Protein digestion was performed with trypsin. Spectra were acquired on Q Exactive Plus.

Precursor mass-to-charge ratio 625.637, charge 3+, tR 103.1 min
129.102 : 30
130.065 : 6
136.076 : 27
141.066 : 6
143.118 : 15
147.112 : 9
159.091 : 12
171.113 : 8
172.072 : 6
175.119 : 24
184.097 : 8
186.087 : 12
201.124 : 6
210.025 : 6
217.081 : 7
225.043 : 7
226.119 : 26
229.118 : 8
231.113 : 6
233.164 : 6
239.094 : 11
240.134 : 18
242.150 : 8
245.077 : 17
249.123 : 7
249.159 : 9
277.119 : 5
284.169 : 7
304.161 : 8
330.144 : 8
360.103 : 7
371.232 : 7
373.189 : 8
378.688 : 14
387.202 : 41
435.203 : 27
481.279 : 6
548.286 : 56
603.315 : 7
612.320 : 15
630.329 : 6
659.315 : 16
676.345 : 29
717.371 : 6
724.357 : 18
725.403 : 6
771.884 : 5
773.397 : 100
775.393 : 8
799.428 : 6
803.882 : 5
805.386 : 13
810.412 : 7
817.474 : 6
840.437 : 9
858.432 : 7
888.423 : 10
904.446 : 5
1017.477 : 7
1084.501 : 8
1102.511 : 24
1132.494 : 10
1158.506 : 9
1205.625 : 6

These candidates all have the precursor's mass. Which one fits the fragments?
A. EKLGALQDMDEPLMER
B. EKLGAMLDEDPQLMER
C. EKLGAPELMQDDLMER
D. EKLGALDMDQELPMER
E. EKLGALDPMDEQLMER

Best fit: B

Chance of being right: 99%
Peaks accounted for:
143.118 → int(LG-28)
171.113 → int(LG)
175.119 → y1
201.124 → int(LD-28)
217.081 → int(DE-28)
226.119 → int(PQ)
229.118 → int(LD)
240.134 → b2-18
242.150 → int(QL)
245.077 → int(DE)
304.161 → y2
360.103 → int(DED)
371.232 → b3
373.189 → int(QLM)
378.688 → y6-17(2+)
387.202 → y6(2+)
435.203 → y3
481.279 → b5-18
548.286 → y4
612.320 → b6-18
630.329 → b6
659.315 → y5-17
676.345 → y5
725.403 → b7-18
773.397 → y6
840.437 → b8-18
858.432 → b8
888.423 → y7
1017.477 → y8
1084.501 → b10-18
1102.511 → b10
1132.494 → y9